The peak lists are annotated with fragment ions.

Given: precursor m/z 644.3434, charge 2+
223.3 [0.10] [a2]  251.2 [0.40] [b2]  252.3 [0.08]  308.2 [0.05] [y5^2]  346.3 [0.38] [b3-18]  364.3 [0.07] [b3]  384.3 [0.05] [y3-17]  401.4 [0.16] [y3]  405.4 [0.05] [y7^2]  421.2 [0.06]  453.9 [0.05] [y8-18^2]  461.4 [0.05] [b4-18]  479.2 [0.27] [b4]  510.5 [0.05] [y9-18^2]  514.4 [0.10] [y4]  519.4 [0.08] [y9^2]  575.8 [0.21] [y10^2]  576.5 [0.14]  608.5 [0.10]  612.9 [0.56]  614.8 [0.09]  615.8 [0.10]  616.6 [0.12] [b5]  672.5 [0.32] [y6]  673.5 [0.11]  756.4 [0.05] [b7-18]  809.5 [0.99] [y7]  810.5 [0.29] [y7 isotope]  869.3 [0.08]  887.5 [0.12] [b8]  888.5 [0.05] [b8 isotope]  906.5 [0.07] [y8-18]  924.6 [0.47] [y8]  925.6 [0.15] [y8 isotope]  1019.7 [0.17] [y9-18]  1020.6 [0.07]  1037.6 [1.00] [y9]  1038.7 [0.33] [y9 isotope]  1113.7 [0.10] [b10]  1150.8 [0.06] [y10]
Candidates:
1. HLIDHGTLPER (99%)
PTMs: none
Explained intensity: 82%
Cleavages seen: 9 of 10
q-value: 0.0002
Protein match: ATP-dependent zinc metalloprotease FtsH (ftsH, P37476)
Order not fixed by the main ion series: P9-E10

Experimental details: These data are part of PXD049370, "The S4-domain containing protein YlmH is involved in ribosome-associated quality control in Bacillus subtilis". Sample origin: Bacillus subtilis subsp. subtilis str. 168. Sample details: strain: 168; material: cells; medium: LB; extract: anti-FLAG affinity pull-down, in-gel tryptic digest. Digested with trypsin. Analysis was carried out on Q Exactive Plus. Fragment tolerance: 0.5 m/z.